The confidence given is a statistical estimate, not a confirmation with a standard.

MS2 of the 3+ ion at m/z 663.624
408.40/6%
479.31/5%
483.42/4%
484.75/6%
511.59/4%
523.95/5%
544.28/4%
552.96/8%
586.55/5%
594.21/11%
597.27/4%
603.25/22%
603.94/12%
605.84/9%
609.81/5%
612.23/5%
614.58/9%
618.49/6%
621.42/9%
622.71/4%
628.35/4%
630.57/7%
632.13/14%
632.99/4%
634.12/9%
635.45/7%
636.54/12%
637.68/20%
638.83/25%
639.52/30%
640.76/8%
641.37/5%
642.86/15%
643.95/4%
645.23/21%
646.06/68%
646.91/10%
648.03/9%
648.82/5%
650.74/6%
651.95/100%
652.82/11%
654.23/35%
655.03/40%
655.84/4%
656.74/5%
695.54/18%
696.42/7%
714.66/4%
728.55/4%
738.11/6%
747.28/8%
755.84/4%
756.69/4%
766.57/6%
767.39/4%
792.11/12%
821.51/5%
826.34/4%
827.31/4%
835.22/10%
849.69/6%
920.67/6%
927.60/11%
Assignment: (ac)-SAM(ox)EEDKATTTASEASSSK
Estimated probability: 99%
Runners-up: nothing close
Matched intensity: 12%
Precursor neutral mass: 1987.850 Da
Order not fixed by the main ion series: S1-A12, S13-E14, A15-S16, S17-K19
Fragment assignments:
m/z 479.31: y5
m/z 695.54: y7
m/z 835.22: b16++
m/z 603.25: b11-H2O++
m/z 638.83: b12-H2O++
m/z 696.42: y7 isotope

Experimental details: Taxon: Selaginella moellendorffii. Conditions of this sample: run type: fraction series; material: green tissue; extract: native protein extract, size exclusion chromatography; fraction: SEC fraction 12. Enzymatic digestion was performed using trypsin. Mass spectrometer used: Orbitrap Fusion Lumos. The fragment scans are low resolution (about ±0.5 m/z).